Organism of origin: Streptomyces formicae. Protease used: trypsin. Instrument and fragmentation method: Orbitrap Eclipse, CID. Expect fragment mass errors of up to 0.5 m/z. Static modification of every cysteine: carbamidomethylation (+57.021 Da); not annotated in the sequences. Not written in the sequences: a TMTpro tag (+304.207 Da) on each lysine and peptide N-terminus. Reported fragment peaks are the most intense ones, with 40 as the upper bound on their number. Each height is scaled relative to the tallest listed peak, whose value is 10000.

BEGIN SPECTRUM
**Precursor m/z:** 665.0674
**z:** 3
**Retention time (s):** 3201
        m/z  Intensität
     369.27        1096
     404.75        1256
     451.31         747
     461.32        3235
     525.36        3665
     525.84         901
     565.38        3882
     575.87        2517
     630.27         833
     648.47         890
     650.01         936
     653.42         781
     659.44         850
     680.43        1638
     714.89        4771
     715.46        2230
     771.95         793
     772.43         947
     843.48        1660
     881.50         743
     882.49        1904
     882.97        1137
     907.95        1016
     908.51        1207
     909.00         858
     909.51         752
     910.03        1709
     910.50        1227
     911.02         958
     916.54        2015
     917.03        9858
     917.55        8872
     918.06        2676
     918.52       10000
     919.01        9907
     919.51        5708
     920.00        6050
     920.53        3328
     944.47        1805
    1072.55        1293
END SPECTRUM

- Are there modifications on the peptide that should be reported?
  No, none to report.

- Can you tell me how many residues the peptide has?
  Its length is 9 residues.

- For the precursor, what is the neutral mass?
  Taking the proton mass 1.00728 off the m/z and then multiplying by 3 gives 1992.180 Da.

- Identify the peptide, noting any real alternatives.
  KAIQTYDNK
Match confidence: 0.95

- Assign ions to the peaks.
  {"b7++": 714.89, "y2+": 565.38, "b4++": 525.36, "b3++": 461.32, "b5++": 575.87, "y5+": 944.47, "y4+": 843.48, "y3+": 680.43, "y6+": 1072.55, "b2++": 404.75, "b1++": 369.27, "b8++": 772.43, "b6-H2O++": 648.47, "precursor-H2O+++": 659.44, "y1+": 451.31}